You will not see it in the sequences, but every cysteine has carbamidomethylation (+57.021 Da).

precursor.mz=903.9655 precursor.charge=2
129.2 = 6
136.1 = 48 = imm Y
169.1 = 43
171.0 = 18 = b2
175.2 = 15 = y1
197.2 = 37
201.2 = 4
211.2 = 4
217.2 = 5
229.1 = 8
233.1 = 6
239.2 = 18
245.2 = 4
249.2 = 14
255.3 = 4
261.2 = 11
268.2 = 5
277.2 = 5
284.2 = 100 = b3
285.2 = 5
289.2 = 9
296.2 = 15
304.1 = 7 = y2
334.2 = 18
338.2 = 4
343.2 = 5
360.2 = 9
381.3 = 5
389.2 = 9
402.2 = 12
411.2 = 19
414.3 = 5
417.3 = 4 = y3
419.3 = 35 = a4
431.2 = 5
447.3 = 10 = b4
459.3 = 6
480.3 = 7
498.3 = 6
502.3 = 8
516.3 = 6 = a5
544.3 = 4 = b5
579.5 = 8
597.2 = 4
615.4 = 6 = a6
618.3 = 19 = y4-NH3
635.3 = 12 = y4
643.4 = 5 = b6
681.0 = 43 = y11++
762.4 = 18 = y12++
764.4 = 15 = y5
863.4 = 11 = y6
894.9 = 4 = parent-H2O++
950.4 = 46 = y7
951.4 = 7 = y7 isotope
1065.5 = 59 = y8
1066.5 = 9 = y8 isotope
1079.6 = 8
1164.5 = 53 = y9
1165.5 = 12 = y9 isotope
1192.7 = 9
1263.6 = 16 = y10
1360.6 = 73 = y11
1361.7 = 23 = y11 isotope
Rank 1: LGLYPVVDSVEW[Dioxidation]IER (90%)
Elemental formula: C83H127N19O26
Calculated mass: 1805.9200 Da
Precursor mass error: -1.9 ppm
Bond coverage: 13 of 14
Measured neutral mass: 1805.916 Da
Stretches of unproven order: L1-G2

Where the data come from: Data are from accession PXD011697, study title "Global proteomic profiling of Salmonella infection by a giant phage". Sample details: organism: Salmonella enterica serovar Typhimurium; material: cells; medium: M9CA medium with glucose. Cleavage enzyme: trypsin. Measured on Orbitrap Fusion Lumos. Fragment m/z values are accurate only to about 0.5.